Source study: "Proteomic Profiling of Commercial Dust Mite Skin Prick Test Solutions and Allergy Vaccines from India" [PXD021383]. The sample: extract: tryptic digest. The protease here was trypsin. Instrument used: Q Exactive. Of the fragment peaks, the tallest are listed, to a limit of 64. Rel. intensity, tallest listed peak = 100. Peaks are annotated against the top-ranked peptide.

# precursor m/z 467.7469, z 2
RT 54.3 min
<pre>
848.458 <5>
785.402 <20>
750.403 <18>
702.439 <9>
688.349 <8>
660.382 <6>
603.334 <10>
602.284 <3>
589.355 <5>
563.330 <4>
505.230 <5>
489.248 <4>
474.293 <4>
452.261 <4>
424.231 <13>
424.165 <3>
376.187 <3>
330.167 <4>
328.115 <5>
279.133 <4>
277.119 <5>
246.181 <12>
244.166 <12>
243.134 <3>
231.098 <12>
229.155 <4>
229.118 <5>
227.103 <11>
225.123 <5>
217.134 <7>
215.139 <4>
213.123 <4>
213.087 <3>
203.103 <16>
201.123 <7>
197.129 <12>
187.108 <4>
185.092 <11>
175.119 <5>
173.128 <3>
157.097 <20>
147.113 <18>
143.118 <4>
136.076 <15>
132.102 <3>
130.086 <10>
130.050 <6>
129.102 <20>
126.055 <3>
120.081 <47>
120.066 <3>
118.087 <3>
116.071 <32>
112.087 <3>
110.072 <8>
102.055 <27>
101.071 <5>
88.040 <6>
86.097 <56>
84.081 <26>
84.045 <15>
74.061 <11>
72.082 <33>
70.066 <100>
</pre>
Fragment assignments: P immonium (70.07), V immonium (72.08), E-H2O immonium (84.05), K-NH3 immonium (84.08), L/I immonium (86.10), D immonium (88.04), E immonium (102.06), F immonium (120.08), y1-H2O (129.10), y1-NH3 (130.09), y1 (147.11), a2 (157.10), b2 (185.09), DI-CO internal (201.12), IE-CO internal (215.14), IE-H2O internal (225.12), DI internal (229.12), y2-NH3 (229.16), IE internal (243.13), y2 (246.18), FDI internal (376.19), y7 2+ (424.23), FDIE internal (505.23), PFDIE internal (602.28), y5 (603.33), y6 (750.40)
Best hit: SPFDIEVK
Confidence: leaning, 65%
Not ruled out: SPFEVEVK, doubtful, 15%
More than one sequence is compatible with the scan.
Neutral mass: 933.479 Da